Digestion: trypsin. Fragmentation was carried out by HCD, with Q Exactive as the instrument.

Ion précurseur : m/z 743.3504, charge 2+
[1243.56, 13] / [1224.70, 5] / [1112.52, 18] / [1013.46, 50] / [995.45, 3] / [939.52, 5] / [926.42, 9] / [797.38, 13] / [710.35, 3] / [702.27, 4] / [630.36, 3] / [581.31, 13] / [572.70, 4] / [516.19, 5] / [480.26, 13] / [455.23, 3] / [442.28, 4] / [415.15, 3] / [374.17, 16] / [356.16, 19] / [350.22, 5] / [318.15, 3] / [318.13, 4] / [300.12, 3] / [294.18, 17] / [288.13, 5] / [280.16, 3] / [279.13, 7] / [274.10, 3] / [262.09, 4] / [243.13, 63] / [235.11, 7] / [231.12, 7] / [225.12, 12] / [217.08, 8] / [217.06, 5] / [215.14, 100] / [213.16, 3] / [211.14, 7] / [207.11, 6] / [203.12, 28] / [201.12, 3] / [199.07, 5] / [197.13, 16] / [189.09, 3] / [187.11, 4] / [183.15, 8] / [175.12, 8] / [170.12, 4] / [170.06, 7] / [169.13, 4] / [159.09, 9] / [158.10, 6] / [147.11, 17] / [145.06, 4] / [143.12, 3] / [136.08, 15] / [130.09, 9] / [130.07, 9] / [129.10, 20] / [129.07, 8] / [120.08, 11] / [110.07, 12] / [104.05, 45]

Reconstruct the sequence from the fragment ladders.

Neutral mass 1484.686 Da (precursor m/z 743.3504, 2+).

Starting from water plus a proton (19.018), the y series reads from the C-terminus:
y1 147.11: +128.09 = K
y2 294.18: +147.07 = F
y3 480.26: +186.08 = W
y4 581.31: +101.05 = T
y5 710.35: +129.04 = E
y6 797.38: +87.03 = S
y7 926.42: +129.04 = E
y8 1013.46: +87.04 = S
y9 1112.52: +99.06 = V
y10 1243.56: +131.04 = M
From: last y ion; to: whole peptide (MH+); difference: 242.13 = a gap that fits E + L/I, or K + N (order open)

b series | from N-terminus | start H+ (1.007):
b2 243.13: +242.12 = a gap that fits E + L/I, or K + N (order open)
b3 374.17: +131.04 = M

That gives {242.12}MVSESETWFK; these steps do not settle the rest.

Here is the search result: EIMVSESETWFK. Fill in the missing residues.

242.12: EI, 242.127 by calculation
The peptide's calculated mass is 1484.686 Da.

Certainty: high
Ions assigned: 104.05 (immonium M) | 120.08 (immonium F) | 129.10 (y1-H2O) | 130.09 (y1-NH3) | 147.11 (y1) | 159.09 (immonium W) | 187.11 (int(VS)) | 189.09 (int(SE-CO)) | 199.07 (int(SE-H2O)) | 203.12 (int(MV-CO)) | 215.14 (a2) | 217.08 (int(SE)) | 225.12 (b2-H2O) | 231.12 (int(MV)) | 243.13 (b2) | 288.13 (int(TW)) | 294.18 (y2) | 300.12 (int(SET-H2O)) | 318.13 (int(SET)) | 318.15 (int(MVS)) | 356.16 (b3-H2O) | 374.17 (b3) | 455.23 (b4-H2O) | 480.26 (y3) | 581.31 (y4) | 710.35 (y5) | 797.38 (y6) | 926.42 (y7) | 995.45 (y8-H2O) | 1013.46 (y8) | 1112.52 (y9) | 1243.56 (y10)